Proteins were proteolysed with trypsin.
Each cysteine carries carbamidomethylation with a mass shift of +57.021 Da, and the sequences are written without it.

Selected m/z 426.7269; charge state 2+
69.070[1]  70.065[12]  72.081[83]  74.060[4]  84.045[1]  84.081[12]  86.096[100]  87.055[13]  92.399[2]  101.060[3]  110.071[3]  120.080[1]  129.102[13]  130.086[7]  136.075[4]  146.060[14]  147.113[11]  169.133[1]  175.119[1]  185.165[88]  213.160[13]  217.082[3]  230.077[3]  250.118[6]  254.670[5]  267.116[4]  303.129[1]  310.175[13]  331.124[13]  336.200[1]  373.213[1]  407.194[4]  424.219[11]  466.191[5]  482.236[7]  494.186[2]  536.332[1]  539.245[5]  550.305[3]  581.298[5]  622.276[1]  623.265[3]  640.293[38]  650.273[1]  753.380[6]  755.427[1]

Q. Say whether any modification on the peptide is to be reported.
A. No, none.

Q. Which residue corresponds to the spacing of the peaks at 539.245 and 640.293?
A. That is a gap of 101.048, so it matches threonine (T) (residue mass 101.048).

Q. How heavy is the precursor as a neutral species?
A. The expression (m/z − 1.00728) × 2 evaluates to 851.439 Da.

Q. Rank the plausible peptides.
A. VITDNYK [99%]

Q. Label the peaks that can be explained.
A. {"imm(V)": 72.08, "imm(T)": 74.06, "imm(K-NH3)": 84.08, "imm(L/I)": 86.10, "imm(N)": 87.06, "y1-H2O": 129.10, "y1-NH3": 130.09, "imm(Y)": 136.08, "y1": 147.11, "a2": 185.17, "b2": 213.16, "int(TD)": 217.08, "int(DN)": 230.08, "y2": 310.18, "int(TDN)": 331.12, "y3-NH3": 407.19, "y3": 424.22, "int(TDNY)": 494.19, "y4": 539.25, "y5-NH3": 623.27, "y5": 640.29, "y6": 753.38}

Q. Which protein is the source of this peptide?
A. Inosine-5'-monophosphate dehydrogenase (guaB, P56088, Helicobacter pylori), residues 110 to 116.

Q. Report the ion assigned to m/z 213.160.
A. Ion b2 is the peak at m/z 213.160: the first 2 residues (VI), charge 1+.

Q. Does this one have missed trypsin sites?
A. No missed sites.